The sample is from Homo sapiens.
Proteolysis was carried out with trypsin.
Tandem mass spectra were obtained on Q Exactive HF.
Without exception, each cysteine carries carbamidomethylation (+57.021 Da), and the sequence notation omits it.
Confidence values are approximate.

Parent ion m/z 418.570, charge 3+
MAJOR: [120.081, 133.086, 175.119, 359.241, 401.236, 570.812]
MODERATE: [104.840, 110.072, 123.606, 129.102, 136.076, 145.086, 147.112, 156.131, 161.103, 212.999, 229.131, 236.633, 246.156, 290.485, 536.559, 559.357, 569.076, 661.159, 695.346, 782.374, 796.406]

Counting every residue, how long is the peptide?
10 residues in total.

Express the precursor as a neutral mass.
By the relation M = (m/z − 1.00728) × 3, M is 1252.688 Da.

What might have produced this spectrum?
* IYRFDTVIAR	0.99

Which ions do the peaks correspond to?
175.12 (y1 +R) | 246.16 (y2 +A) | 359.24 (y3 +I) | 559.36 (y5 +TV) | 570.81 (y9++) | 695.35 (b5) | 796.41 (b6 +T) | 229.13 (y2-NH3) | 120.08 (immonium F) | 136.08 (immonium Y)